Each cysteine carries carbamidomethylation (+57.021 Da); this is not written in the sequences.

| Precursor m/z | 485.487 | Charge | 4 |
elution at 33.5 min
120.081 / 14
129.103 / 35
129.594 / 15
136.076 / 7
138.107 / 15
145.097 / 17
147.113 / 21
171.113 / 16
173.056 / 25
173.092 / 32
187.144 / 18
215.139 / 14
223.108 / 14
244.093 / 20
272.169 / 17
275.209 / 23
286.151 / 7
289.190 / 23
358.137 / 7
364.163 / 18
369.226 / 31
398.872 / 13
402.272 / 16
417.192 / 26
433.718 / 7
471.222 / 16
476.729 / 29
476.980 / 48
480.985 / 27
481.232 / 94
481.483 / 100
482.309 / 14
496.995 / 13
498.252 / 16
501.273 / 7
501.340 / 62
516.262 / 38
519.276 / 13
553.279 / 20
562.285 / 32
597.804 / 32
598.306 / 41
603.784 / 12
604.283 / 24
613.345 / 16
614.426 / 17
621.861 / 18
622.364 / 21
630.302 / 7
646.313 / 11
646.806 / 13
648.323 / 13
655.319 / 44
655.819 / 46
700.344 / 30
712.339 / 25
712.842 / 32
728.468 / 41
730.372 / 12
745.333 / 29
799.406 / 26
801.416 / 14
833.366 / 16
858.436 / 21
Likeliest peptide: ERMVNDAEKFAEEDKK
Confidence: firm
Elemental formula: C81H131N23O30S | Intensity explained: 54% | Backbone bonds with an ion: 11 of 15 | Protein match: Endoplasmic reticulum chaperone BiP (HSPA5, P11021) | Protein positions: 539-554 | Organism: Homo sapiens | Precursor neutral mass: 1937.919 Da | Stretches of unproven order: E1-R2, E8-K9, F10-A11, E13-D14
Peak identities: y1 at 147.11, y2 at 275.21, y2^2+ at 138.11, y4 at 519.28, y5 at 648.32, y7^2+ at 433.72, y9^2+ at 562.29, y10^2+ at 597.80, y10^3+ at 398.87, y11^2+ at 655.32, y12^2+ at 712.34, b2 at 286.15, b3 at 417.19, b4 at 516.26, b5 at 630.30, b6 at 745.33, b11^2+ at 646.31, y1-H2O at 129.10, y2-NH3^2+ at 129.59, y4-H2O at 501.27, y9-H2O^2+ at 553.28, y11-NH3^2+ at 646.81, b4-H2O at 498.25, b6-H2O^2+ at 364.16, parent-H2O^4+ at 480.99, parent-NH3^4+ at 481.23, immonium F at 120.08, parent-NH3^4+ iso1 at 481.48, y10^2+ iso1 at 598.31, y11^2+ iso1 at 655.82, y12^2+ iso1 at 712.84

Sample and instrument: The material is from Homo sapiens. Fragmentation technique: HCD.